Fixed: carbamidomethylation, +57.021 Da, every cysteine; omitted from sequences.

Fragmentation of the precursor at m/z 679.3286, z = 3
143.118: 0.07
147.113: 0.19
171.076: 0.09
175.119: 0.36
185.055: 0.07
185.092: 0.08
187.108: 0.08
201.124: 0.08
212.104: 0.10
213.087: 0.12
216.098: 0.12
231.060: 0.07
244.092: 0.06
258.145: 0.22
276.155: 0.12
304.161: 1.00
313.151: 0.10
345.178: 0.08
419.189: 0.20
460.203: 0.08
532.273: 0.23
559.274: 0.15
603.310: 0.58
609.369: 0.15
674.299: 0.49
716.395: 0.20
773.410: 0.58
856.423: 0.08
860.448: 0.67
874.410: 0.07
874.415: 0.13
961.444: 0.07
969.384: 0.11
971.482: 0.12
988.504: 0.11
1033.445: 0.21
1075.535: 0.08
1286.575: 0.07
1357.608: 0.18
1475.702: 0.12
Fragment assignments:
175.119	y1+
304.161	y2+
419.189	y3+
532.273	y4+
603.310	y5+
716.395	y6+
773.410	y7+
860.448	y8+
988.504	y9+
1075.535	y10+
345.178	b3+
460.203	b4+
559.274	b5+
674.299	b6+
874.415	b8+
961.444	b9+
971.482	y9-NH3+
201.124	int(VT)
216.098	int(SQ)
231.060	int(DD)
258.145	int(SGL)
Peptide candidates:
#1 KTDDVDVTSSQSGLALDER, probability 99%
Mods: none; Molecular formula: C82H138N24O36; Calculated mass: 2034.9706 Da; Precursor error: -3.2 ppm; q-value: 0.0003; Precursor neutral mass: 2034.964 Da

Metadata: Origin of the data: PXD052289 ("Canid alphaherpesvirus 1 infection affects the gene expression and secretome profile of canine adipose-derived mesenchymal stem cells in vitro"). Source species: Canis lupus familiaris. Digested with trypsin. Instrument used: Q Exactive Plus.